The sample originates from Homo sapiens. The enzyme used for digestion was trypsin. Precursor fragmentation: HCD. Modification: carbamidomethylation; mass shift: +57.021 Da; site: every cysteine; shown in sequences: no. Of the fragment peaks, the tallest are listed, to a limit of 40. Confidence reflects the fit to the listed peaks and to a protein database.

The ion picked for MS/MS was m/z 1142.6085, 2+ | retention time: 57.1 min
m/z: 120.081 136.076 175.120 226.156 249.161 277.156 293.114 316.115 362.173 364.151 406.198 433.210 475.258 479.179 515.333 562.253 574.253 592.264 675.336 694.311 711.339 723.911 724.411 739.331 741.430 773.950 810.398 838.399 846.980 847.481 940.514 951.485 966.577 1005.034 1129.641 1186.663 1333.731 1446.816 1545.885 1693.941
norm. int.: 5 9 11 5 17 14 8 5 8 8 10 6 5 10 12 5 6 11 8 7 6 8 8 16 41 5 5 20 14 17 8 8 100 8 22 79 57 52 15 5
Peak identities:
120.081 → immonium F
136.076 → immonium Y
175.120 → y1
226.156 → int. PK
249.161 → a2
277.156 → b2
293.114 → int. YE
316.115 → int. EAD
362.173 → int. DFV
364.151 → int. YEA
406.198 → b3
433.210 → int. ADFV
475.258 → int. DFVL
479.179 → int. YEAD
515.333 → y4
574.253 → b5-H2O
592.264 → b5
711.339 → a6
723.911 → y12^2
724.411 → y12^2 isotope
739.331 → b6
741.430 → y6
838.399 → b7
846.980 → y14^2
847.481 → y14^2 isotope
951.485 → b8
966.577 → y8
1129.641 → y9
1186.663 → y10
1333.731 → y11
1446.816 → y12
1545.885 → y13
Ranking:
- LYEADFVLFGYPKPENLLR [firm]
Formula: C110H162N24O29
Theoretical neutral mass: 2283.1940 Da
Matched intensity: 92%
Bond coverage: 12 of 18
From protein: Carbohydrate sulfotransferase 12 (CHST12, Q9NRB3)
Location: 395-413
Species: Homo sapiens
Precursor neutral mass: 2283.202 Da
Stretches of unproven order: L1-Y2, A4-D5, P12-K13, P14-E15, N16-L18